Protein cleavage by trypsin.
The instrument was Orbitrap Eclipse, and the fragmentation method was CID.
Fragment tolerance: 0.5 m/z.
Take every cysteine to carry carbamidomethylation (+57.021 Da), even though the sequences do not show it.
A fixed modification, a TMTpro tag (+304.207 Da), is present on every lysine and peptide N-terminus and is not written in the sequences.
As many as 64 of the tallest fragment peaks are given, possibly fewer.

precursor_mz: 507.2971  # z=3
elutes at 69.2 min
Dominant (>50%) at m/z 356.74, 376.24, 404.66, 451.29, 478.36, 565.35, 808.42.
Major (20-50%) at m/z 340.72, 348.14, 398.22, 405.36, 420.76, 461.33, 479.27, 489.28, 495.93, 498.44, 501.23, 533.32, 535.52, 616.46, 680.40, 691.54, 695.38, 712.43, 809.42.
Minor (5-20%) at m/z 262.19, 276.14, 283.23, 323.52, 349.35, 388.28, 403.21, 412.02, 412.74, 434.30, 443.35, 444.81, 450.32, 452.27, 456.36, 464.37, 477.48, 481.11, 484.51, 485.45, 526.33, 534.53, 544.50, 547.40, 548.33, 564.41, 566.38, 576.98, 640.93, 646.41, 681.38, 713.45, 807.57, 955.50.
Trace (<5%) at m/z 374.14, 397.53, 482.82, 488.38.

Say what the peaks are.
- 451.29: y1+ +K
- 565.35: y2+ +N
- 283.23: y2++
- 712.43: y3+ +F
- 356.74: y3++
- 420.76: y4++ +Q
- 533.32: b2+ +DL
- 680.40: b3+ +F
- 808.42: b4+ +Q
- 404.66: b4++
- 955.50: b5+ +F
- 478.36: b5++
- 535.52: b6++ +N
- 434.30: y1-NH3+
- 547.40: y2-H2O+
- 548.33: y2-NH3+
- 695.38: y3-NH3+
- 526.33: b6-H2O++
- 452.27: y1+ iso1
- 566.38: y2+ iso1
- 681.38: b3+ iso1
- 713.45: y3+ iso1
- 809.42: b4+ iso1

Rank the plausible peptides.
DLFQFNK
Confidence in the match: good
Could also be: n/a

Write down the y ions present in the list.
y1, y2, y3 and y4.

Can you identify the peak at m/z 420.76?
m/z 420.76 is assigned as y4++, that is, the last 4 residues (QFNK), charge 2+.

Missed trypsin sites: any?
None were missed.

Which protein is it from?
LLGL scribble cell polarity complex component 2 (LLGL2, Q6P1M3), residues 19 to 25.